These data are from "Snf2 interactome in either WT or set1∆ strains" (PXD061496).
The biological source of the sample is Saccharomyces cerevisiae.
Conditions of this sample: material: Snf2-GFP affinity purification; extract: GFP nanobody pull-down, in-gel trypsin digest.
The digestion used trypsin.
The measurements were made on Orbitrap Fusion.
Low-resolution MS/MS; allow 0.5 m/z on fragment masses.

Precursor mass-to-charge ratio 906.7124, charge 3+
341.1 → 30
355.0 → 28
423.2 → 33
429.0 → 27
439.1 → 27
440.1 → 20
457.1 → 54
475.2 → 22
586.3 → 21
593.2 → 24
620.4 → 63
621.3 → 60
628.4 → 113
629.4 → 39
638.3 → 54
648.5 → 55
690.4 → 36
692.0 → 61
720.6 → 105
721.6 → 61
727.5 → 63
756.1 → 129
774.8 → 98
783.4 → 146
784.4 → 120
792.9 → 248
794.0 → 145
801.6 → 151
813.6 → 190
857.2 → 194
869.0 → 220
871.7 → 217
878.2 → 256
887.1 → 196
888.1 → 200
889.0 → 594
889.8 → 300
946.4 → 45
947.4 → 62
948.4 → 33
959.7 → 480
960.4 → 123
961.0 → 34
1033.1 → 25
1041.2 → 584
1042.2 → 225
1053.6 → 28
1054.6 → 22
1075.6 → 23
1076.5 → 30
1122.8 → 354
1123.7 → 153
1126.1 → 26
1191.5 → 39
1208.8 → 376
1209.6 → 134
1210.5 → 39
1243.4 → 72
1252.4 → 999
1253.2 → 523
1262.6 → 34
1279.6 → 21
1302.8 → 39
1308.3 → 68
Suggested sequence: NTSD[Carbamidomethyl]YYYEDAGSNQYYVTQHDK (60%) / [Carbamidomethyl]-NTSDYYYEDAGSNQYYVTQHDK (10%)
The site of the modification is ambiguous.
Neutral mass: 2717.115 Da
Fragment matches under the best match:
457.1 → b4-H2O
475.2 → b4
628.4 → y5
629.4 → y5 iso1
638.3 → b5
648.5 → y10(2+)
692.0 → y11(2+)
720.6 → y12(2+)
727.5 → y6
756.1 → y13(2+)
783.4 → b6-H2O
813.6 → y14(2+)
869.0 → y21(3+) or y15-H2O(2+)
878.2 → y15(2+)
946.4 → b7-H2O
947.4 → b7-NH3
948.4 → b7-NH3 iso1
959.7 → y16(2+)
1041.2 → y17(2+)
1053.6 → y8
1054.6 → y8 iso1
1076.5 → b8-NH3
1122.8 → y18(2+)
1208.8 → y19(2+)
1252.4 → y20(2+)
1279.6 → b10
1302.8 → y21(2+)